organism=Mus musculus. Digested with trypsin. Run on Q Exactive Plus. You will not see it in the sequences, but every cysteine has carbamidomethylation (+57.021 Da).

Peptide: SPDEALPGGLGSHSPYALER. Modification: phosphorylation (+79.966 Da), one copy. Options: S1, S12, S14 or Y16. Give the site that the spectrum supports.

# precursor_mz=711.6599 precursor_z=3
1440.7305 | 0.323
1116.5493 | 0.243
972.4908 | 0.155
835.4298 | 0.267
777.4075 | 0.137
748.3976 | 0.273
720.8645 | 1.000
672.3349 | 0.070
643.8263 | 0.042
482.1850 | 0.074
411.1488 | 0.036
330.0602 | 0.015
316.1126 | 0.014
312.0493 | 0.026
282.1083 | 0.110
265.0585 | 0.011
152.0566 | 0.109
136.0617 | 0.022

The modification sits at S1, so the peptide is S(ph)PDEALPGGLGSHSPYALER. Ion evidence (y14^2+ at 720.8645, y10 at 1116.5493 and y14 at 1440.7305) fits S1, not S12. Modification at S1 explains y14^2+ at 720.8645, y7 at 835.4298 and y14 at 1440.7305; modification at S14 does not. Take y14^2+ at 720.8645, y6 at 748.3976 and y14 at 1440.7305: this evidence fits S1 and not Y16.

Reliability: high, 99%
Assignments:
y14^2+: 720.8645
y14: 1440.7305
y6: 748.3976
y7: 835.4298
y10: 1116.5493
y8: 972.4908
y15^2+: 777.4075
b3-H3PO4: 282.1083
b5-H3PO4: 482.1850
y13^2+: 672.3349
y12^2+: 643.8263
b4-H3PO4: 411.1488
DEA internal: 316.1126
b2: 265.0585